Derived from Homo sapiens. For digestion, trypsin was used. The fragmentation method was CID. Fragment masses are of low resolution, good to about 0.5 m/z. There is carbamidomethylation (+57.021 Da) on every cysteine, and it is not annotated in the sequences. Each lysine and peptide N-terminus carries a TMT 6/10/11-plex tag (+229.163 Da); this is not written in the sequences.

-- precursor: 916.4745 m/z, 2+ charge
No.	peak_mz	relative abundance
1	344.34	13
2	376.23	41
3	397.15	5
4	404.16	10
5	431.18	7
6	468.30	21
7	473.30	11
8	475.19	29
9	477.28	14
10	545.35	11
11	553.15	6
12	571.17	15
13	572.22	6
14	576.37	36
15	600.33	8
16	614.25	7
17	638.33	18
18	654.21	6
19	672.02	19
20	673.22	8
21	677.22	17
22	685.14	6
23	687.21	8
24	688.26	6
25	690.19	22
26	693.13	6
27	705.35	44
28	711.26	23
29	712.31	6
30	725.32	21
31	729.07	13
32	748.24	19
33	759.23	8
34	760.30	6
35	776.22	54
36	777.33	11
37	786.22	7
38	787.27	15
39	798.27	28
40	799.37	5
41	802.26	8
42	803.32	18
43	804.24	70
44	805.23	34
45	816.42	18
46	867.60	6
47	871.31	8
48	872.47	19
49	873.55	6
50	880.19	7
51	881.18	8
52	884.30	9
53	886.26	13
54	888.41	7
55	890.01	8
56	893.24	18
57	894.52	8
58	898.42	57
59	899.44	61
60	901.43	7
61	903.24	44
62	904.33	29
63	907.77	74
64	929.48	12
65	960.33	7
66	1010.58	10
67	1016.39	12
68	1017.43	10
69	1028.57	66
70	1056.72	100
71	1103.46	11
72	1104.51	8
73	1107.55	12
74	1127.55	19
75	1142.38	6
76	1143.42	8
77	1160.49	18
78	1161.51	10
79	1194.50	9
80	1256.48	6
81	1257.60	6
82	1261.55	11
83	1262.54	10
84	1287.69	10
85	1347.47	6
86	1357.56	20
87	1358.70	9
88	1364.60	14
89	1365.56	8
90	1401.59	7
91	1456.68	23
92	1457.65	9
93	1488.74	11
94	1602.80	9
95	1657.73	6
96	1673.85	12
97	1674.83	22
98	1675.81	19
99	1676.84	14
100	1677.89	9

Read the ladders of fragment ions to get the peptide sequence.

The uncharged mass of the precursor at m/z 916.4745 (2+) is 1830.934 Da.

With water plus a proton (19.018) as the starting point, the y ladder from the C-terminus reads:
y1 376.23: +357.21 = K(+229.16)
y2 475.19: +98.96 = V
y3 638.33: +163.14 = Y
y4 725.32: +86.99 = S
y5 872.47: +147.15 = F
y7 1056.72: +184.25 = a gap consistent with A + L/I, or P + S
y8 1127.55: +70.83 = A
y9 1287.69: +160.14 = C(+57.02)
y10 1401.59: +113.90 = N
y11 1488.74: +87.15 = S
The last y ion falls 343.20 short of MH+, which corresponds to N with the terminal +229.16

b fragments, read from the N-terminus, starting with one proton (1.007):
b1 344.34: +343.33 = N with the terminal +229.16
b2 431.18: +86.84 = S
b3 545.35: +114.17 = N
b4 705.35: +160.00 = C(+57.02)
b5 776.22: +70.87 = A
b7 960.33: +184.11 = a gap consistent with A + L/I, or P + S
b8 1107.55: +147.22 = F
b9 1194.50: +86.95 = S
b10 1357.56: +163.06 = Y
b11 1456.68: +99.12 = V
The gap from the last b ion to the whole peptide (MH+, less water) is 357.25, which corresponds to K(+229.16)

Putting the steps together: NSNCA[184.11]FSYVK. This is not a full sequence.

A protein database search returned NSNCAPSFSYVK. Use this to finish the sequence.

184.11 Da is PS, whose residues add up to 184.085.
Calculated mass 1830.934 Da; observed 1830.934 Da.

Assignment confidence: high, 99%
Matched peaks: y7 at 1056.72, parent-H2O^2+ at 907.77, b5 at 776.22, b4 at 705.35, y1 at 376.23, y2 at 475.19, b11 at 1456.68, y4 at 725.32, b10 at 1357.56, a5 at 748.24, y8 at 1127.55, y5 at 872.47, y3 at 638.33, a4 at 677.22, b1 at 344.34, b8 at 1107.55, b3 at 545.35, b5 iso1 at 777.33, y11 at 1488.74, y9 at 1287.69, b10 iso1 at 1358.70, b11 iso1 at 1457.65, b9 at 1194.50, b5-NH3 at 759.23, b4-H2O at 687.21, y10 at 1401.59, b7 at 960.33, b2 at 431.18